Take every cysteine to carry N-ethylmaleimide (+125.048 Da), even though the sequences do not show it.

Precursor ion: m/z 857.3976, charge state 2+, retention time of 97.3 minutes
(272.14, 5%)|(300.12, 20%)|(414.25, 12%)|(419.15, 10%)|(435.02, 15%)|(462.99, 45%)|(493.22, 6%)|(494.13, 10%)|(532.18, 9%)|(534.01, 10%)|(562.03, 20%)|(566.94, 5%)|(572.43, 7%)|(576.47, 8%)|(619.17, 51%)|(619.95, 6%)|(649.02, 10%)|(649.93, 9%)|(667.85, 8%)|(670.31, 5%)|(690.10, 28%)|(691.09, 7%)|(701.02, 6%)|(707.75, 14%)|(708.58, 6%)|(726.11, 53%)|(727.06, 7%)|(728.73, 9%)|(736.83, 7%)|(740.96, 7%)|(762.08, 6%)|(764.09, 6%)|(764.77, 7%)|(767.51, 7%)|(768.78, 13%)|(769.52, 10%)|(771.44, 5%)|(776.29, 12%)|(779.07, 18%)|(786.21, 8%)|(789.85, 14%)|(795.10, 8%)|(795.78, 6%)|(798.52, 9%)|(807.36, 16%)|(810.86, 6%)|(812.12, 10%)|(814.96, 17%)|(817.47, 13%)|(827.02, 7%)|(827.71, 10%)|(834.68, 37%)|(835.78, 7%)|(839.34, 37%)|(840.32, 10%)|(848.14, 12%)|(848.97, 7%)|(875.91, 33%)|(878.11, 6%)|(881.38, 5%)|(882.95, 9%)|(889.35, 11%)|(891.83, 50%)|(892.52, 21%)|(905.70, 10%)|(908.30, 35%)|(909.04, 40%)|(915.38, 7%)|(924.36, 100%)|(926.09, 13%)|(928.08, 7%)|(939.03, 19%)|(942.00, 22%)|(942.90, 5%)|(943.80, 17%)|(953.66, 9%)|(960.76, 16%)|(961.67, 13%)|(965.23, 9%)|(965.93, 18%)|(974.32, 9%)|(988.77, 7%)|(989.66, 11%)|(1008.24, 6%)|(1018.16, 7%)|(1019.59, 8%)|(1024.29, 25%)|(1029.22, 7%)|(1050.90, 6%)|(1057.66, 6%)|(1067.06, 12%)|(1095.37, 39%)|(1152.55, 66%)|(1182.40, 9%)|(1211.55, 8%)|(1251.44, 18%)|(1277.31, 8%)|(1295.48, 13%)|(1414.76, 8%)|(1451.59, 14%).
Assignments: y3+ +RPF (419.15), y4+ +I (532.18), y5+ +S (619.17), y6+ +A (690.10), y7++ +H (414.25), y8+ +P (924.36), y9+ +C (1152.55), y10+ +V (1251.44), y11++ +Y (707.75), b3+ +CAY (462.99), b4+ +V (562.03), b7+ +CPH (1024.29), b8+ +A (1095.37), b9+ +S (1182.40), b10+ +I (1295.48), b11+ +R (1451.59), b11++ (726.11), b10-H2O+ (1277.31), a3+ (435.02), a4+ (534.01), a5+ (762.08), precursor-H2O++ (848.14), y6+ iso1 (691.09)
First choice: CAYVCPHASIRPF - almost certain
Mods: only the fixed ones
Calculated mass: 1712.7803 Da
Precursor mass error: +0.2 ppm
Matched intensity: 39%
Bond coverage: 10 of 12
Peptide ends: one end was not made by the enzyme

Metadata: Proteolytic enzyme: trypsin. MS/MS on Orbitrap Fusion Lumos, fragmentation by CID. The fragment scans are low resolution (about ±0.5 m/z).